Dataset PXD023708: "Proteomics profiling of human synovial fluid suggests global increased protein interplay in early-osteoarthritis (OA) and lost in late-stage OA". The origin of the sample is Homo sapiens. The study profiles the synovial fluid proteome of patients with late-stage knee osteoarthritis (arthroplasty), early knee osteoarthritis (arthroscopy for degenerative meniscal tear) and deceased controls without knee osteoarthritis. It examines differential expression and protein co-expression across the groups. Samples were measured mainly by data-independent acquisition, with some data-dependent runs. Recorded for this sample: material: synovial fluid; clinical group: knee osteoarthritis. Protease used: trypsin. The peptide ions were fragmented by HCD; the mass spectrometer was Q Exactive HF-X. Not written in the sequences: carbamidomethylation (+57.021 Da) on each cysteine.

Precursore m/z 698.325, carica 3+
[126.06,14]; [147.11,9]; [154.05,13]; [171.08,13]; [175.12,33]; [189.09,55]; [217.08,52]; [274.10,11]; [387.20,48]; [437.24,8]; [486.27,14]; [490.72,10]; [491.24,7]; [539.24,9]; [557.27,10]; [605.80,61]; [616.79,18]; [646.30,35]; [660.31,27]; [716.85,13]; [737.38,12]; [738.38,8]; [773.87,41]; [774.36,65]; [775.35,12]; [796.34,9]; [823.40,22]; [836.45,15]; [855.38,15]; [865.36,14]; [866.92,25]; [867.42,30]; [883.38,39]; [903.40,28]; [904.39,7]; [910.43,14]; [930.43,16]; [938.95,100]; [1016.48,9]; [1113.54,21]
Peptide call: no confident match